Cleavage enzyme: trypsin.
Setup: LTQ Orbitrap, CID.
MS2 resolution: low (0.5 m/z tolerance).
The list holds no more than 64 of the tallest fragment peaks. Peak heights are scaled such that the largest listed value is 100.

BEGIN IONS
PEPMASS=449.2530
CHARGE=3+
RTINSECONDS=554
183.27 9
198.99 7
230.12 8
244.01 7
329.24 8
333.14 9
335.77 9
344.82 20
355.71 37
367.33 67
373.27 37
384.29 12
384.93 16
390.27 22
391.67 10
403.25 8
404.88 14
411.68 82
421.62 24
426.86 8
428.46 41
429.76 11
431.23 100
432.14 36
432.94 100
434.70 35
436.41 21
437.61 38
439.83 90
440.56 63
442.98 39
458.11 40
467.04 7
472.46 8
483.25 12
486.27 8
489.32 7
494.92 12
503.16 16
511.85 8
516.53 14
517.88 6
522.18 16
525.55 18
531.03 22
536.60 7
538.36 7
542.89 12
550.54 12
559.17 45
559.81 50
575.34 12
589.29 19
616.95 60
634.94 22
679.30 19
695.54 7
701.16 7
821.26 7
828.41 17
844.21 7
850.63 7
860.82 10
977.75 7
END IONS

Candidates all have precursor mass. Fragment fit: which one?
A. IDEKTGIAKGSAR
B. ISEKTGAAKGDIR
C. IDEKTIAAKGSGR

A fits best.

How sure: 0.99
Marked peaks: y3+ at 333.14, y4+ at 390.27, y6+ at 589.29, y9++ at 431.23, y10++ at 494.92, y11++ at 559.81, y12++ at 616.95, y12+++ at 411.68, b4+ at 486.27, b8+ at 828.41, y11+++ or y4-NH3+ at 373.27